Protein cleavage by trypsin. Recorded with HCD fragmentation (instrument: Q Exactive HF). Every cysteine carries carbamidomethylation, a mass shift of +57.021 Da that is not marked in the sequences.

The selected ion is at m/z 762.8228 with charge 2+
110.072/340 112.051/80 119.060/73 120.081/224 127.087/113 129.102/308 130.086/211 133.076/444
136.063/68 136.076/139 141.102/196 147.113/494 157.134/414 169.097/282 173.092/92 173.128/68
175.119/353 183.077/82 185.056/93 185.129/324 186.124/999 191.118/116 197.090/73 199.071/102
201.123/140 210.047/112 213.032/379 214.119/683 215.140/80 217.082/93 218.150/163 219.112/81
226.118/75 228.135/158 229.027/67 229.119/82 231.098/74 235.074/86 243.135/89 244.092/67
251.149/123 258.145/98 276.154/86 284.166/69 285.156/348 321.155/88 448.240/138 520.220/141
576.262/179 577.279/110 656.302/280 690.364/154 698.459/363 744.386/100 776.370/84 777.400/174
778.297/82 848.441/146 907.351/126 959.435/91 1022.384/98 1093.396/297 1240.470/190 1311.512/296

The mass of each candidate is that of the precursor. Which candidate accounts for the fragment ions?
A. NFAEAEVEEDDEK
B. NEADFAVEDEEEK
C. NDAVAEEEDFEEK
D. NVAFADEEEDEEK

D, which is NVAFADEEEDEEK. Matched fragment ions of the b and y series: 2 for A, 4 for B, 2 for C and 11 for D.

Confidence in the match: almost certain
Fragment matches:
- 120.081: imm F
- 129.102: y1-H2O
- 130.086: y1-NH3
- 147.113: y1
- 186.124: a2
- 197.090: b2-NH3
- 214.119: b2
- 258.145: y2-H2O
- 276.154: y2
- 285.156: b3
- 520.220: y4
- 778.297: y6
- 907.351: y7
- 1022.384: y8
- 1093.396: y9
- 1240.470: y10
- 1311.512: y11
Likely interfering peptide: ALESM[+15.9949]QASLETEAK [z=2] - b2 185.129, y2 218.150, y4 448.240, y5 577.279, y6 690.364, y7 777.400